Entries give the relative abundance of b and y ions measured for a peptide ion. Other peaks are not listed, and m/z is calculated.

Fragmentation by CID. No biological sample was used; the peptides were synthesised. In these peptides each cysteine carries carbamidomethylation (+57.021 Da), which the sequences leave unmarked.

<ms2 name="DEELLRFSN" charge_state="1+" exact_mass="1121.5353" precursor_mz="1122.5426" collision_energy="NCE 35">
<mz_values>1007.516 990.489 878.473 749.430 756.389 487.203 903.457 374.119 600.288 523.262</mz_values>
<intensity_values>1.000 0.740 0.250 0.170 0.140 0.040 0.040 0.030 0.030 0.010</intensity_values>
<annotation>"y_8" "b_8" "y_7" "y_6" "b_6" "b_4" "b_7" "b_3" "b_5" "y_4"</annotation>
</ms2>

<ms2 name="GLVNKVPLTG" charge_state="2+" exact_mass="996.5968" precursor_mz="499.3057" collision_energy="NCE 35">
<mz_values>387.224 611.388 461.790 728.430 414.253 821.524 486.292 512.319 827.499 177.087 270.181 614.387 171.113 384.224 411.266 470.795 354.724 708.440</mz_values>
<intensity_values>1.000 0.980 0.870 0.380 0.370 0.360 0.190 0.170 0.150 0.140 0.110 0.090 0.060 0.050 0.040 0.040 0.020 0.020</intensity_values>
<annotation>"y_4" "b_6" "b_9++" "y_7" "y_8++" "b_8" "y_5" "b_5" "y_8" "y_2" "b_3" "y_6" "b_2" "b_4" "b_8++" "y_9++" "b_7++" "b_7"</annotation>
</ms2>

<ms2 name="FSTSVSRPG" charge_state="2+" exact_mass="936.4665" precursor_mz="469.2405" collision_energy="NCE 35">
<mz_values>416.225 765.389 703.373 522.256 173.092 515.294 602.326 235.108 329.193 352.190 423.187 431.725 609.288 383.198 790.405</mz_values>
<intensity_values>1.000 0.575 0.425 0.300 0.275 0.275 0.250 0.200 0.200 0.150 0.100 0.100 0.050 0.025 0.025</intensity_values>
<annotation>"y_4" "b_7" "y_7" "b_5" "y_2" "y_5" "y_6" "b_2" "y_3" "y_7++" "b_4" "b_8++" "b_6" "b_7++" "y_8"</annotation>
</ms2>

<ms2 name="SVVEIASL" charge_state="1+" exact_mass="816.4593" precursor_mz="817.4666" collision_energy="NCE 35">
<mz_values>599.340 686.372 528.303 415.219 532.298 631.366 403.255 286.176</mz_values>
<intensity_values>1.000 0.900 0.540 0.190 0.110 0.110 0.070 0.040</intensity_values>
<annotation>"b_6" "b_7" "b_5" "b_4" "y_5" "y_6" "y_4" "b_3"</annotation>
</ms2>

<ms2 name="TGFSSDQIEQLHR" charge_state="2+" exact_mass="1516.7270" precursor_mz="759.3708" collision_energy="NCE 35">
<mz_values>682.363 553.320 606.802 923.506 965.421 836.378 795.447 680.336 1038.533 312.178 1343.623 425.262 1125.565 595.236 1212.597 723.294 1206.564 1093.480 563.286 708.847 306.145 462.257 393.177 480.209 519.770 672.315</mz_values>
<intensity_values>1.000 0.630 0.540 0.540 0.480 0.470 0.460 0.370 0.370 0.350 0.330 0.320 0.290 0.240 0.210 0.170 0.150 0.120 0.110 0.080 0.060 0.060 0.050 0.030 0.030 0.010</intensity_values>
<annotation>"y_5" "y_4" "y_10++" "y_7" "b_9" "b_8" "y_6" "y_11++" "y_8" "y_2" "b_12" "y_3" "y_9" "b_6" "y_10" "b_7" "b_11" "b_10" "y_9++" "y_12++" "b_3" "y_7++" "b_4" "b_5" "y_8++" "b_12++"</annotation>
</ms2>

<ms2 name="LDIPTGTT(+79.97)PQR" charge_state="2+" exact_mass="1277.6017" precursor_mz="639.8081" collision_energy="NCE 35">
<mz_values>469.211 937.414 525.753 400.230 342.202 739.313 840.361 581.244 583.266 597.324 420.684 540.303 1050.498 229.118 682.292 698.372 1104.497 439.255 879.386</mz_values>
<intensity_values>1.000 0.650 0.350 0.110 0.090 0.080 0.070 0.050 0.050 0.050 0.040 0.030 0.030 0.020 0.020 0.020 0.020 0.010 0.010</intensity_values>
<annotation>"y_8++" "y_8" "y_9++" "y_3" "b_3" "y_6" "y_7" "y_4" "y_10++" "b_6" "y_7++" "b_5" "y_9" "b_2" "y_5" "b_7" "b_10" "b_4" "b_8"</annotation>
</ms2>

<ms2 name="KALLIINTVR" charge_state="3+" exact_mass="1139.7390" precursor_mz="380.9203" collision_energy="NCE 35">
<mz_values>539.392 375.235 326.741 489.278 301.685 471.311 426.307 245.143 652.476 270.199 483.821 434.287 274.187 602.362 313.223 358.227 175.119 506.829 188.121 414.769</mz_values>
<intensity_values>1.000 0.850 0.790 0.700 0.350 0.350 0.210 0.170 0.130 0.120 0.100 0.090 0.080 0.080 0.060 0.060 0.030 0.030 0.020 0.020</intensity_values>
<annotation>"b_5" "y_3" "b_6++" "y_4" "y_5++" "y_8++" "b_4" "y_4++" "b_6" "b_5++" "b_9++" "b_8++" "y_2" "y_5" "b_3" "y_6++" "y_1" "y_9++" "y_3++" "y_7++"</annotation>
</ms2>